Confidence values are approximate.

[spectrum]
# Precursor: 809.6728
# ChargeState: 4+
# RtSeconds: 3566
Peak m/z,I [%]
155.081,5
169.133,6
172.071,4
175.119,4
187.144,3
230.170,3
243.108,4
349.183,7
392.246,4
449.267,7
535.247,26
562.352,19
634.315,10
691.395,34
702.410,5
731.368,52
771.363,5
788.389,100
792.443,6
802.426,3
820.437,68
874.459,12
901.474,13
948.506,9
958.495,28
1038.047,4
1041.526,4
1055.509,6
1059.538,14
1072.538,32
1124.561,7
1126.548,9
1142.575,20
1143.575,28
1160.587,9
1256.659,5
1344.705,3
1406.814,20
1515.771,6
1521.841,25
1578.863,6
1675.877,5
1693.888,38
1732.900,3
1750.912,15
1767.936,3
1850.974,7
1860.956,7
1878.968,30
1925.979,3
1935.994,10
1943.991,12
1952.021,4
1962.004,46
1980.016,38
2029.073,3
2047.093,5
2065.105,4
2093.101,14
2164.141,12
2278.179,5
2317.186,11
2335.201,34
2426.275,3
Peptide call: [TMTpro]-SGLEEPGK[TMTpro]DGDGQTLANGLGPVGESSR
Posterior probability: 99%
Alternative assignments: none
PTMs: a TMTpro tag on the N-terminus and a TMTpro tag on K8
Molecular formula: C123[13C]14H225N35[15N]4O50
Share of listed intensity explained: 87%
Backbone bonds with an ion: 22 of 26
Precursor neutral mass: 3234.662 Da
Interpreted peaks:
| m/z | ion |
|---|---|
| 175.119 | y1+ |
| 349.183 | y3+ |
| 535.247 | y5+ |
| 634.315 | y6+ |
| 731.368 | y7+ |
| 788.389 | y8+ |
| 901.474 | y9+ |
| 958.495 | y10+ |
| 1072.538 | y11+ |
| 1143.575 | y12+ |
| 1256.659 | y13+ |
| 392.246 | b1+ |
| 449.267 | b2+ |
| 562.352 | b3+ |
| 691.395 | b4+ |
| 820.437 | b5+ |
| 1406.814 | b8+ |
| 1521.841 | b9+ |
| 1578.863 | b10+ |
| 1693.888 | b11+ |
| 1750.912 | b12+ |
| 1878.968 | b13+ |
| 1980.016 | b14+ |
| 2093.101 | b15+ |
| 2164.141 | b16+ |
| 2278.179 | b17+ |
| 2335.201 | b18+ |
| 771.363 | y8-NH3+ |
| 1055.509 | y11-NH3+ |
| 1126.548 | y12-NH3+ |
| 802.426 | b5-H2O+ |
| 1675.877 | b11-H2O+ |
| 1732.900 | b12-H2O+ |
| 1860.956 | b13-H2O+ |
| 1962.004 | b14-H2O+ |
| 1038.047 | b15-H2O++ |
| 2317.186 | b18-H2O+ |
| 792.443 | a5+ |
| 1850.974 | a13+ |
| 1952.021 | a14+ |
| 2065.105 | a15+ |
| 155.081 | int PG |
| 172.071 | int NG |
| 243.108 | int ANG |
| 702.410 | int PGK[TMTpro]D |
| 874.459 | int PGK[TMTpro]DGD |

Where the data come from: The sample was obtained from Rattus norvegicus. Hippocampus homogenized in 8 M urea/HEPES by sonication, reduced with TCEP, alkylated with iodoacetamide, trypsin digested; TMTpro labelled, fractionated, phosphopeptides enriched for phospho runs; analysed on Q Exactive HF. Sample conditions: material: hippocampus; time: young adult (8 weeks old at start); tmt mix: ethanol gavage and water gavage rats; fraction: 16. The enzyme used for digestion was trypsin. The mass spectrometer used for acquisition was Q Exactive HF.